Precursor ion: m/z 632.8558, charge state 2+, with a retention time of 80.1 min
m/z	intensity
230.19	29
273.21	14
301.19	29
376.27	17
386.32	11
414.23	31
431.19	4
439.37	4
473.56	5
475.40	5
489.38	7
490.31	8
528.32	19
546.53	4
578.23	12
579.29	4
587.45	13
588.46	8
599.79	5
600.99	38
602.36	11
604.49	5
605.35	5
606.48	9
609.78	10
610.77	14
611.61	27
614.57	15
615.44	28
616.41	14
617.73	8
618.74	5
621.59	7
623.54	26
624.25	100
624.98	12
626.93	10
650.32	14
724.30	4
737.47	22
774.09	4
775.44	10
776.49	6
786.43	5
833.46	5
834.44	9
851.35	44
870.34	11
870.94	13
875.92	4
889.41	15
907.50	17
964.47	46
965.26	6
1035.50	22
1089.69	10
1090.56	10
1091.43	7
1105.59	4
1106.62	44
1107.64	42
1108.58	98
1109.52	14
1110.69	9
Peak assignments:
| m/z | ion |
|---|---|
| 273.21 | a1 |
| 301.19 | b1 |
| 376.27 | y1 |
| 386.32 | a2 |
| 414.23 | b2 |
| 490.31 | y2 |
| 528.32 | b3 |
| 615.44 | b4 |
| 616.41 | b4 13C |
| 624.25 | prec-H2O++ |
| 650.32 | y3 |
| 737.47 | y4 |
| 775.44 | b5 |
| 776.49 | b5 13C |
| 833.46 | y5-H2O |
| 851.35 | y5 |
| 889.41 | b6 |
| 964.47 | y6 |
Best hit: [+229.1629]-ALNSC[+57.0215]NK[+229.1629], probability 99%
Calculated mass: 1263.7011 Da; Precursor mass error: -3.2 ppm; Bonds covered: 6 of 6; Observed mass: 1263.697 Da; Peptide ends: one end was not made by the enzyme

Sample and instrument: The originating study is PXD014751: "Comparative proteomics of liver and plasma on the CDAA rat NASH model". Source species: Rattus norvegicus. Sample details: strain: Han Wistar (RjHan:WI); time: 12 weeks on diet; diet: CDAA and CSAA animals mixed in one TMT plex. The peptides come from proteins digested with trypsin. The instrument was Orbitrap Fusion Lumos, and the fragmentation method was CID. Low-resolution MS/MS; allow 0.5 m/z on fragment masses.